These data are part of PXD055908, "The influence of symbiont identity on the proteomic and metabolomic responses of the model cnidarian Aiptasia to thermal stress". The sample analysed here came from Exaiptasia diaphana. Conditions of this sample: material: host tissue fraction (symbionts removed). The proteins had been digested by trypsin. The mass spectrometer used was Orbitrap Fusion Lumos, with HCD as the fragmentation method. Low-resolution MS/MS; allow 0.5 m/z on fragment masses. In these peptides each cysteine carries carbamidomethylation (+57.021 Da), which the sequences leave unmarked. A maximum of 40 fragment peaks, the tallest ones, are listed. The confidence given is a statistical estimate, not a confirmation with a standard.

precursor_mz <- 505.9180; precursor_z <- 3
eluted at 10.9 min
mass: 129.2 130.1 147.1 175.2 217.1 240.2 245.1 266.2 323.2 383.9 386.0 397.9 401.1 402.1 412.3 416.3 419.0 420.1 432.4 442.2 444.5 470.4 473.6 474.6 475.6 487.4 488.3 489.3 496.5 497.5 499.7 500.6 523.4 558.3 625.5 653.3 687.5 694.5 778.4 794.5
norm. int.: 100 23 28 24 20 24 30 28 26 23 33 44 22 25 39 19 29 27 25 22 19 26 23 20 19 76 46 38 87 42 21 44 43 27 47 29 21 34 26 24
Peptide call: KCEACEINVHKK (prob. 99%)
Calculated mass: 1514.7334 Da
Mass error: -0.8 ppm
Explained intensity: 25%
Cleavages seen: 6 of 11
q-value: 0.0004
Neutral mass: 1514.732 Da
Order not shown by the fragments: C2-A4, C5-E6, N8-V9, H10-K11
Ions assigned: y1 = 147.1, y3 = 412.3, y5 = 625.5, y11++ = 694.5, b4++ = 245.1, b6 = 778.4, y1-H2O = 129.2, b3-NH3 = 401.1